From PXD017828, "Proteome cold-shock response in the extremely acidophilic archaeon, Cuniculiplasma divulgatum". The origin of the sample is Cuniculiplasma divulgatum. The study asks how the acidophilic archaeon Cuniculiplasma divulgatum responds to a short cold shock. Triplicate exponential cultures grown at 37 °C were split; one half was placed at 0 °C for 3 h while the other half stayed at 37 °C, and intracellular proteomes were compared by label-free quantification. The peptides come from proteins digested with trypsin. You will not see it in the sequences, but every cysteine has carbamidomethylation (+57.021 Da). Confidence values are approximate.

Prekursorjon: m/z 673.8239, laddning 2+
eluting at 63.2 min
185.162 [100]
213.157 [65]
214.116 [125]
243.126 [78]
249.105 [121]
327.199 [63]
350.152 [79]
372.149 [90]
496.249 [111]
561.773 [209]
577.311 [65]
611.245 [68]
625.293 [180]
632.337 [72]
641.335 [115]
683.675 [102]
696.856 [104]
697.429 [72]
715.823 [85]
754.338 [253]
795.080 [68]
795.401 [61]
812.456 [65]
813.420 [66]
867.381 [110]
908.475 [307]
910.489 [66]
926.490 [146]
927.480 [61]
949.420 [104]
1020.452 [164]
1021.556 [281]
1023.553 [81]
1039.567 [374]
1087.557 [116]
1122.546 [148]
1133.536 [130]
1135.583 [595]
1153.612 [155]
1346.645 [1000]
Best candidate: NVLEQCNGSTPK (confidence 60%); or anything else (confidence 40%)
Observed mass: 1345.633 Da
Assigned peaks: 214.116 [b(2)], 327.199 [b(3)], 1020.452 [y(9)], 1133.536 [y(10)], 1346.645 [p]